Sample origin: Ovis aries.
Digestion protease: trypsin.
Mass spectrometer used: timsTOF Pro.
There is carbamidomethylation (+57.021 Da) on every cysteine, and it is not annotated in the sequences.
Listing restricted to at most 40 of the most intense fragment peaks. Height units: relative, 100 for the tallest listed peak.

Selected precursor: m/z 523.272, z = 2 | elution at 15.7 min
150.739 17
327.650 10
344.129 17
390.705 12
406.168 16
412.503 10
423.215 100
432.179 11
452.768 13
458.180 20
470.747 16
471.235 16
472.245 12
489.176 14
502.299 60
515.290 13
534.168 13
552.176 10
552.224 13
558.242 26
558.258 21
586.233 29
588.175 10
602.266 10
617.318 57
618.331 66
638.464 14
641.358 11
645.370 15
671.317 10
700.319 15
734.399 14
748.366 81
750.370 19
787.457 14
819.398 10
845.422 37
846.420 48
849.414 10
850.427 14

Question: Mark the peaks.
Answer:
y4 502.299
y5 +D 617.318
y6 +M 748.366
y7 +P 845.422
y7++ 423.215
y8-H2O++ 470.747
y8-NH3++ 471.235
PMD internal 344.129
MDNQ internal 489.176
PMDNQ internal 586.233

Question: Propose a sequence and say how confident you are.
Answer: SIPMDNQIK
Conf.: 0.99

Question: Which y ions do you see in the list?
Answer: y4, y5, y6 and y7.